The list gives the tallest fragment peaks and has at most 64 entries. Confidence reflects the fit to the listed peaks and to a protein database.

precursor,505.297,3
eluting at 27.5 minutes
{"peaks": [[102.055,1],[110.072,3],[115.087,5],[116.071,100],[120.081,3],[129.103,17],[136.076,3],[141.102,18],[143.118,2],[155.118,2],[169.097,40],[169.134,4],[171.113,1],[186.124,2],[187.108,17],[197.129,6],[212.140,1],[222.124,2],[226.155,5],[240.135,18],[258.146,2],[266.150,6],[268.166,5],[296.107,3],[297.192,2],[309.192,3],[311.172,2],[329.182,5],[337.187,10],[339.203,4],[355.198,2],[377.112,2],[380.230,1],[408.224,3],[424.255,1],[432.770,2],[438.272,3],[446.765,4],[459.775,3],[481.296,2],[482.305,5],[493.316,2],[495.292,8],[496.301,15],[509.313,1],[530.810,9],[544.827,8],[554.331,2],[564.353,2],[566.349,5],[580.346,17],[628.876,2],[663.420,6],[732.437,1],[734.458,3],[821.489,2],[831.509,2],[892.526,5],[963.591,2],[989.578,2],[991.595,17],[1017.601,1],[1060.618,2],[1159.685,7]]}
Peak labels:
m/z 102.055: Imm-E
m/z 116.071: y1
m/z 143.118: int(VA-CO)
m/z 169.097: y2-H2O
m/z 169.134: int(PV-CO)
m/z 171.113: int(VA)
m/z 187.108: y2
m/z 197.129: int(PV)
m/z 226.155: int(PK)
m/z 240.135: b2-H2O
m/z 258.146: b2
m/z 266.150: int(PAP)
m/z 268.166: int(PVA)
m/z 297.192: int(APK)
m/z 311.172: b3-H2O
m/z 329.182: b3
m/z 337.187: y4-H2O
m/z 339.203: int(PVAA)
m/z 355.198: y4
m/z 408.224: b4-H2O
m/z 438.272: int(PVAAV)
m/z 446.765: b9 2+
m/z 493.316: int(PKPVA)
m/z 496.301: b10 2+
m/z 544.827: b11 2+
m/z 554.331: b5
m/z 564.353: int(PKPVAA)
m/z 580.346: b12 2+
m/z 628.876: b13 2+
m/z 732.437: b7-H2O
m/z 821.489: b8
m/z 892.526: b9
m/z 991.595: b10
m/z 1159.685: b12
Leading candidate: KEAPKPVAAVPAPAAP
How sure: 99%
Other possibilities: none found
Chemical formula: C70H116N18O19
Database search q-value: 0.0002
Observed mass: 1512.869 Da
Order not fixed by the main ion series: K1-E2, P4-K5, P6-A8

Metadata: The sample analysed here came from Macrostomum lignano. Sample conditions: strain: DV1; material: tail tissue; extract: deglycosylated. Digestion enzyme: Lys-N. The instrument was Q Exactive, and the fragmentation method was HCD.